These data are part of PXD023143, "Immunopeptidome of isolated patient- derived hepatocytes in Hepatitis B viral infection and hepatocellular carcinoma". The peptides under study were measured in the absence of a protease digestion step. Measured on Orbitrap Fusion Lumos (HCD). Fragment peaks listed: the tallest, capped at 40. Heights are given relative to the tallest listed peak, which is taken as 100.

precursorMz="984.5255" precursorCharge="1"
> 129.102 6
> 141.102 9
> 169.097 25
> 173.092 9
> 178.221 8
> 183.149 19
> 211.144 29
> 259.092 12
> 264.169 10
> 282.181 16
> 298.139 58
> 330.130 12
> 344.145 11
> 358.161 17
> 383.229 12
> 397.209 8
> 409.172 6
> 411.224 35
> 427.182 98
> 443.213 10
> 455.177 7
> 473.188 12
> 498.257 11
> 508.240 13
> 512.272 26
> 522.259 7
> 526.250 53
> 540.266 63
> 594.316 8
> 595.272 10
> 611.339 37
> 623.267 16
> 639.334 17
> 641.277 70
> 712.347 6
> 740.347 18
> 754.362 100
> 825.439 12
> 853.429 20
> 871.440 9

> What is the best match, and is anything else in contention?
PAEEVDVLL, probability 0.90

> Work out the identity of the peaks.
{"141.102": "a2", "169.097": "b2", "259.092": "int(EE)", "298.139": "b3", "330.130": "int(AEE)", "344.145": "int(EVD)", "358.161": "int(EEV)", "409.172": "b4-18", "427.182": "b4", "443.213": "int(EVDV)", "473.188": "int(EEVD)", "498.257": "a5", "508.240": "b5-18", "526.250": "b5", "623.267": "b6-18", "641.277": "b6", "712.347": "a7", "740.347": "b7", "825.439": "a8", "853.429": "b8"}

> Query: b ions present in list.
b2, b3, b4, b5, b6, b7 and b8.

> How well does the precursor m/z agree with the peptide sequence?
Theoretical m/z = 984.5248, thus error = +0.7 ppm.